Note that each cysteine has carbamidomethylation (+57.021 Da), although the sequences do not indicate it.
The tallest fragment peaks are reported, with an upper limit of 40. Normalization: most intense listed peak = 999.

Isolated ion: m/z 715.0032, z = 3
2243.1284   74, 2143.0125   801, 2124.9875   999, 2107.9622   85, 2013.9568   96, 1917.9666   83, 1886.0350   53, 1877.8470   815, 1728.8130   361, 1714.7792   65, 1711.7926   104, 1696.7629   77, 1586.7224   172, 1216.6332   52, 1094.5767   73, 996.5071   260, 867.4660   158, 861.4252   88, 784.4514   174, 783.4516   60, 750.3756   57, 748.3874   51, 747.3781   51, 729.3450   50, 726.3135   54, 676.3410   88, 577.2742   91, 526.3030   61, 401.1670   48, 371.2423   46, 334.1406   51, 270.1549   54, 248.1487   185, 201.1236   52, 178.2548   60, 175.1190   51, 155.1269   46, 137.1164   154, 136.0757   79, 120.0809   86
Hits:
1) EK[Label:13C(6)15N(2)]YQEEFEHFQQELDK[Label:13C(6)15N(2)] (0.90)
Modified residues: a heavy SILAC label on K2 and a heavy SILAC label on K16
Molecular formula: C83[13C]12H135N19[15N]4O33
Theoretical neutral mass: 2141.9877 Da
Precursor error: +0.1 ppm
Share of listed intensity explained: 44%
Backbone bonds with an ion: 7 of 15
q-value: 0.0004
Species: Homo sapiens
Precursor neutral mass: 2141.988 Da
Order taken from the database: E6-L14
Peak assignments: 1877.8470 y14, 2143.0125 precursor, 248.1487 b2-18, 1586.7224 y12, 137.1164 y1-18, 2013.9568 y15, 120.0809 immonium F, 136.0757 immonium Y, 1696.7629 y13-18, 1714.7792 y13, 270.1549 y2, 729.3450 y11(2+), 155.1269 y1

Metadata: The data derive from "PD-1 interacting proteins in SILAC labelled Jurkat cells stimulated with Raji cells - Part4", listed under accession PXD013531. Source species: Homo sapiens. Sample conditions: strain: Jurkat T cells with heavy-labelled Raji B cells; material: PD-1-OST affinity-purified complexes from cell lysate; extract: Strep-Tactin affinity purification. Protein cleavage by trypsin. Instrument | Orbitrap Fusion Lumos. These are deconvoluted peaks, so an ion of higher charge, the precursor included, can appear at its 1+ m/z.